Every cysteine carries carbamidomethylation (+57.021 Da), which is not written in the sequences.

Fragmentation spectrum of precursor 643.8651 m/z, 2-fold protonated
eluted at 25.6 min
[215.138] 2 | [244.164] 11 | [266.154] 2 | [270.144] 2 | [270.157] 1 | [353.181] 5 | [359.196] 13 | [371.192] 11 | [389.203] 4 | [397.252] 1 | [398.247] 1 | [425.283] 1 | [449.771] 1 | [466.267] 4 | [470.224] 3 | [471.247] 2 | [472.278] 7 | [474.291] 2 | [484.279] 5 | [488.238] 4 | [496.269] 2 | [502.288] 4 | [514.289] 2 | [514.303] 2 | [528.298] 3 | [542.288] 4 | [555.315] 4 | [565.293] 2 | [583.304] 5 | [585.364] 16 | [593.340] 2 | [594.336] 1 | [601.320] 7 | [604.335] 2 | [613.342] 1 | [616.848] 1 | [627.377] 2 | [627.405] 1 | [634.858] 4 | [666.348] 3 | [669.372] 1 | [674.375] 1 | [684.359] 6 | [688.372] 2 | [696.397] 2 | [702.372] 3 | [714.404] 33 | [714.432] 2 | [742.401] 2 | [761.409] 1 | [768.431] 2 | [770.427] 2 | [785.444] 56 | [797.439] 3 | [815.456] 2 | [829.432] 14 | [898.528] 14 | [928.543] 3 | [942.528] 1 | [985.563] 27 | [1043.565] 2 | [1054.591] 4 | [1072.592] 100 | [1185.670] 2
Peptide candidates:
- TISSLAELIDPK | 99%
Modified residues: none | Monoisotopic mass: 1285.7129 Da | Precursor error: +2.1 ppm | Matched intensity: 79% | Cleavages seen: 10 of 11
Labelled peaks:
244.164: y2 +PK
359.196: y3 +D
472.278: y4 +I
585.364: y5 +L
714.404: y6 +E
785.444: y7 +A
898.528: y8 +L
449.771: y8²⁺
985.563: y9 +S
1072.592: y10 +S
1185.670: y11 +I
593.340: y11²⁺
215.138: b2 +TI
389.203: b4 +SS
502.288: b5 +L
702.372: b7 +AE
815.456: b8 +L
928.543: b9 +I
1043.565: b10 +D
696.397: y6-H2O
1054.591: y10-H2O
371.192: b4-H2O
484.279: b5-H2O
555.315: b6-H2O
684.359: b7-H2O
797.439: b8-H2O
474.291: a5
674.375: a7
634.858: prec-H2O²⁺
471.247: int(ELID)

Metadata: Species in the dataset: Pichia kudriavzevii and Pichia kluyveri. The sample: material: cells from culture; treatment: mono-culture. Protease used: trypsin. The mass spectrometer was timsTOF Pro.